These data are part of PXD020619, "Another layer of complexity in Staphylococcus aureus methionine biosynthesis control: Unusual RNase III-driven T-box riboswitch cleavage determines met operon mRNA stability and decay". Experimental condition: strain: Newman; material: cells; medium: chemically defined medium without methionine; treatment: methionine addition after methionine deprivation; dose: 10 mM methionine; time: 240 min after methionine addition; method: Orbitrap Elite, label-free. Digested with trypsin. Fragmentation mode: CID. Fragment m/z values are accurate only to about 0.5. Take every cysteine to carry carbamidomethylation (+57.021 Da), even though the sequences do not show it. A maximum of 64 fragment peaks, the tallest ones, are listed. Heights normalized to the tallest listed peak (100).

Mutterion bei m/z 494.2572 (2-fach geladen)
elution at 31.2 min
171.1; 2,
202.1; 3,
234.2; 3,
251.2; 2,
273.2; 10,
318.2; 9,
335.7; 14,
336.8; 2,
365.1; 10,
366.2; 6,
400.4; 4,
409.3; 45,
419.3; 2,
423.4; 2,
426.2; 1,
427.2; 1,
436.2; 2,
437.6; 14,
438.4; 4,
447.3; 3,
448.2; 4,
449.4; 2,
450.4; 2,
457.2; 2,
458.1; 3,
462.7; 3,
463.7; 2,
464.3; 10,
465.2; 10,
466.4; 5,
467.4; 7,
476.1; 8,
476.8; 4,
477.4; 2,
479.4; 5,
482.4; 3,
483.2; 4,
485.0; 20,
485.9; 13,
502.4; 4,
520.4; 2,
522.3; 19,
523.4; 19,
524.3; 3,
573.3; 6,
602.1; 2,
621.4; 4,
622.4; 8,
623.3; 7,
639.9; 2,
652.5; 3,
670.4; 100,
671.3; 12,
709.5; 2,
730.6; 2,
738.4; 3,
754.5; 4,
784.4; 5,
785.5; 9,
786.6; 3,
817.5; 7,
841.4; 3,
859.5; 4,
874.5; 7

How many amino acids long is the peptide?
9 residues in total.

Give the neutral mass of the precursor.
986.500 Da, found by subtracting 1.00728 from the m/z and multiplying the difference by 2.

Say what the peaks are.
y(2) +SK at 234.2 | y(3) +M at 365.1 | y(4) +H at 502.4 | y(5) +A at 573.3 | y(6) +P at 670.4 | y(6)^2+ at 335.7 | y(7) +F at 817.5 | y(7)^2+ at 409.3 | y(8) +G at 874.5 | y(8)^2+ at 437.6 | b(2) +LG at 171.1 | b(3) +F at 318.2 | b(7) at 754.5 | b(8) +S at 841.4 | y(6) M+1 at 671.3

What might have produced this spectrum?
LGFPAHMSK (0.99)

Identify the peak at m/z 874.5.
The peak at m/z 874.5 is assigned to y(8), which represents the last 8 residues (GFPAHMSK), charge 1+.

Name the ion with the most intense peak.
What appears at m/z 670.4 is y(6), namely the last 6 residues (PAHMSK), charge 1+.